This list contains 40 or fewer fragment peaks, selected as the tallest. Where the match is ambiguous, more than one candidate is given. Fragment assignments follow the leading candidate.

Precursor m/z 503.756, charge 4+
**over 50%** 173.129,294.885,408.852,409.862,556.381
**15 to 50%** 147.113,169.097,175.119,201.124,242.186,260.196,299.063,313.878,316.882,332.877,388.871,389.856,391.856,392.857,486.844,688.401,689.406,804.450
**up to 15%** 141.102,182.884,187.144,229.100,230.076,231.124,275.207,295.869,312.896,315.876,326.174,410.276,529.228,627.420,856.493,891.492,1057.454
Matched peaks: 147.113 = y1, 275.207 = y2, 529.228 = b10 2+, 556.381 = y5, 627.420 = y6, 856.493 = y8, 1057.454 = b10
Call: KHIC(+57.02)GMTGDGVNDAPALKK (very likely)
Mods: carbamidomethylation on C4
Elemental formula: C84H142N26O27S2
Theoretical neutral mass: 2010.9979 Da
Share of listed intensity explained: 15%
Cleavages seen: 6 of 18
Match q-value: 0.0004
Observed mass: 2010.995 Da
Stretches of unproven order: K1-G10, N12-D13, P15-L17

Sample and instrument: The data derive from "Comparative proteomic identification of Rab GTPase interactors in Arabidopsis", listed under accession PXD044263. Species sampled: Arabidopsis thaliana. Experimental condition: strain: Col-0; material: roots; treatment: naphthyl acetic acid; dose: 5 µM; time: 3 days after treatment (17 days growth); medium: 0.3x Murashige and Skoog, 1% sucrose, liquid; extract: anti-GFP co-immunoprecipitation of crosslinked microsomes. Proteolysis was carried out with trypsin. The data come from Q Exactive.